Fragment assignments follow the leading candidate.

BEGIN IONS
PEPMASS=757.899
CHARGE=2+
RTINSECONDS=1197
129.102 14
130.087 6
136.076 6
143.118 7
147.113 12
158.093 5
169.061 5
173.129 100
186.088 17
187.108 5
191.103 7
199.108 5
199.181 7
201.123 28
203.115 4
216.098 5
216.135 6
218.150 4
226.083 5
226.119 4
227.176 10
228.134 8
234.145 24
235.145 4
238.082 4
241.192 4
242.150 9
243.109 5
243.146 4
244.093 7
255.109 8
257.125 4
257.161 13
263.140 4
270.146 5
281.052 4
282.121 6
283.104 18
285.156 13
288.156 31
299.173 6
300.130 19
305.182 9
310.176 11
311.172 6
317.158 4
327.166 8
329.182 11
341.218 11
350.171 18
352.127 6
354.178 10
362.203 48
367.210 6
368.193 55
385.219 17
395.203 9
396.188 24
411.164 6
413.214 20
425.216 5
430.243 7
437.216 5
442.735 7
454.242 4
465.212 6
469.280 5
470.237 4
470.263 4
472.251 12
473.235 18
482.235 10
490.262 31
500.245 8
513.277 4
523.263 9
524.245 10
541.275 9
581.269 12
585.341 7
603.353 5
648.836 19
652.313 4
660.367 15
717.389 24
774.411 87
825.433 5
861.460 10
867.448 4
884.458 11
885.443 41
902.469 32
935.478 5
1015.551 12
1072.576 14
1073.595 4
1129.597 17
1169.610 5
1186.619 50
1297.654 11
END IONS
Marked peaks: y1-H2O 129.102 | y1-NH3 130.087 | y1 147.113 | internal-QG-CO 158.093 | a2 173.129 | internal-QG 186.088 | b2 201.123 | internal-GAS 216.098 | y2-H2O 216.135 | internal-GGI 228.134 | y2 234.145 | internal-IQ 242.150 | internal-QGG 243.109 | internal-QGA 257.125 | internal-GGGI 285.156 | y3-NH3 288.156 | internal-IQG 299.173 | internal-QGGG 300.130 | y3 305.182 | b3-H2O 311.172 | b3 329.182 | y4 362.203 | b4-H2O 368.193 | b5-H2O 425.216 | y10-H2O 2+ 442.735 | y5-H2O 472.251 | y5-NH3 473.235 | b6-H2O 482.235 | y5 490.262 | b6 500.245 | y6-H2O 585.341 | y15-H2O 2+ 648.836 | y7 660.367 | y8 717.389 | y9 774.411 | y10-H2O 884.458 | y10-NH3 885.443 | y10 902.469 | y11 1015.551 | y12 1072.576 | y13 1129.597 | y14 1186.619 | y15-NH3 1297.654
Rank 1: SIQGGGIQGGGIQGASK
Estimated probability: 99%
Chemical formula: C62H107N21O23; Intensity explained: 67%; Backbone bonds with an ion: 14 of 16; Protein match: Cleavage stimulation factor subunit 2 tau variant (CSTF2T, Q9H0L4); Protein positions: 537-553; Observed mass: 1513.783 Da; Order not shown by the fragments: S1-I2, G11-I12

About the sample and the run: Sample: Homo sapiens. Experimental condition: clinical group: histologically normal; time: adult; material: monocytes; extract: basic reversed-phase peptide fractionation; method: basic reversed-phase fractionation, LTQ Orbitrap Elite; fraction: 20. Fragmentation was done with HCD.